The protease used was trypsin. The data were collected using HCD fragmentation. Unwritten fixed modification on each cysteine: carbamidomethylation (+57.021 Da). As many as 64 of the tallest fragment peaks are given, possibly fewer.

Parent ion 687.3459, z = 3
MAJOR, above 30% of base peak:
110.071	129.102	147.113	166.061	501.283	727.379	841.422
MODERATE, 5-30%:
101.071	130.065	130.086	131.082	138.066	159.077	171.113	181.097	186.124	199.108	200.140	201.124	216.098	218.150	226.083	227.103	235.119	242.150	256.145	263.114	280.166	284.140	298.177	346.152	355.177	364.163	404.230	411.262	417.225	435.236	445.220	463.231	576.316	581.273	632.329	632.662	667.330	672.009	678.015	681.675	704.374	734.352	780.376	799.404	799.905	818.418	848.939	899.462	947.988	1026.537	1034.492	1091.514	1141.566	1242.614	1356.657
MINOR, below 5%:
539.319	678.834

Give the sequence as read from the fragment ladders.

Neutral precursor mass: 2059.016 Da, from m/z 687.3459 at charge 3+.

Series: y; read from: C-terminus; start: water plus a proton (19.018):
y1 147.113: +128.095 = K
y2 218.150: +71.037 = A
y3 404.230: +186.080 = W
y4 501.283: +97.053 = P
y6 727.379: +226.096 = a gap that could be E + P
y7 841.422: +114.043 = N
y9 1026.537: +185.115 = a gap that could be G + K
y10 1141.566: +115.029 = D
y11 1242.614: +101.048 = T
y12 1356.657: +114.043 = N
The gap from the last y ion to the whole peptide (MH+) is 703.37, which corresponds to an unresolved gap

b ladder (N-terminus first), start = proton (1.007):
b1 166.061: +165.054 = H with the terminal +27.99
b2 263.114: +97.053 = P
b3 364.163: +101.049 = T
b4 463.231: +99.068 = V
b5 576.316: +113.085 = L/I
b6 704.374: +128.058 = Q
b7 818.418: +114.044 = N
b9 1034.492: +216.074 = a gap that could be D + T, or E + S
b10 1091.514: +57.022 = G

Joining the ladders at b 1091.514 and y 841.422: 128.09 = K

Putting the steps together: [Formyl]-HPTVLQNTDGKN<gap 226.096>PWAK. This is not a full sequence. I and L are not distinguished.

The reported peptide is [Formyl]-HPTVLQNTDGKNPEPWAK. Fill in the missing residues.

Gap 226.096 -> PE (226.095)
Whole peptide: calculated 2059.012 Da, measured 2059.016.

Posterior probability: 90%
Labelled peaks: {"101.071": "immonium Q", "110.071": "immonium H", "129.102": "y_1-H2O", "130.086": "y_1-NH3", "138.066": "a_1", "147.113": "y_1", "166.061": "b_1", "171.113": "internal PT-CO", "181.097": "internal PT-H2O", "186.124": "internal GK", "199.108": "internal PT", "200.140": "y_2-H2O", "201.124": "y_2-NH3", "216.098": "internal NT", "218.150": "y_2", "227.103": "internal PE", "235.119": "a_2", "242.150": "internal LQ", "256.145": "internal PW-CO", "263.114": "b_2", "280.166": "internal PTV-H2O", "284.140": "internal PW", "298.177": "internal PTV", "346.152": "b_3-H2O", "355.177": "internal PWA", "364.163": "b_3", "404.230": "y_3", "411.262": "internal PTVL", "435.236": "a_4", "445.220": "b_4-H2O", "463.231": "b_4", "501.283": "y_4", "539.319": "internal PTVLQ", "576.316": "b_5", "581.273": "internal PEPWA", "632.329": "y_17^3", "632.662": "y_17^3 iso1", "667.330": "b_12^2", "678.834": "y_12^2", "681.675": "p-NH3^3", "704.374": "b_6", "727.379": "y_6", "734.352": "y_13-NH3^2", "780.376": "b_14^2", "799.404": "y_14^2", "799.905": "y_14^2 iso1", "818.418": "b_7", "841.422": "y_7", "848.939": "y_15^2", "899.462": "y_16^2", "947.988": "y_17^2", "1026.537": "y_9", "1034.492": "b_9", "1091.514": "b_10", "1141.566": "y_10", "1242.614": "y_11", "1356.657": "y_12"}